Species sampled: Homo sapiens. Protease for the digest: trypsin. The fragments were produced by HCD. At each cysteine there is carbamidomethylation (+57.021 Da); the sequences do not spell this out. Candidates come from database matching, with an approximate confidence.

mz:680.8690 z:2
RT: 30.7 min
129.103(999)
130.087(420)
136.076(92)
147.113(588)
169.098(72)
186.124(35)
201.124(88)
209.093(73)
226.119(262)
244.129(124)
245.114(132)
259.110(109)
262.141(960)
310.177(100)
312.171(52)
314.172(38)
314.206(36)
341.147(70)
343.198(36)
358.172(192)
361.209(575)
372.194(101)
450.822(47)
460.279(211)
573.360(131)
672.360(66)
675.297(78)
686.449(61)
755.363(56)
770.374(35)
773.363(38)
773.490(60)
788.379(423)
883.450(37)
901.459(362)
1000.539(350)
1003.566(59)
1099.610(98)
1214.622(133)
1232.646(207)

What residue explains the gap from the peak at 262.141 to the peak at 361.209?
Observed difference: 99.068. Matching residue: valine (V). Residue mass: 99.068.

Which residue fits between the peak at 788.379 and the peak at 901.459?
The two peaks differ by 113.080; this matches leucine or isoleucine (L/I), residue mass 113.084.

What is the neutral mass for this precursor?
1359.723 Da, calculated as (m/z − 1.00728) × 2.

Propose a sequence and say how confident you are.
KGGDQ(+0.98)TSLLVVDK
Reliability: almost certain, 99%

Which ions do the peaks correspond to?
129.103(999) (y1-H2O)
130.087(420) (y1-NH3)
136.076(92) (n/a)
147.113(588) (y1)
169.098(72) (b2-NH3)
186.124(35) (b2)
201.124(88) (int(SL))
209.093(73) (n/a)
226.119(262) (b3-NH3)
244.129(124) (y2-H2O)
245.114(132) (y2-NH3)
259.110(109) (n/a)
262.141(960) (y2)
310.177(100) (n/a)
312.171(52) (n/a)
314.172(38) (int(VVD))
314.206(36) (int(SLL))
341.147(70) (b4-NH3)
343.198(36) (y3-H2O)
358.172(192) (b4)
361.209(575) (y3)
372.194(101) (n/a)
450.822(47) (n/a)
460.279(211) (y4)
573.360(131) (y5)
672.360(66) (parent-NH3++)
675.297(78) (b7)
686.449(61) (y6)
755.363(56) (n/a)
770.374(35) (b8-H2O)
773.363(38) (n/a)
773.490(60) (y7)
788.379(423) (b8)
883.450(37) (b9-H2O)
901.459(362) (b9)
1000.539(350) (b10)
1003.566(59) (y9)
1099.610(98) (b11)
1214.622(133) (b12)
1232.646(207) (y12)

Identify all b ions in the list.
b2, b4, b7, b8, b9, b10, b11 and b12.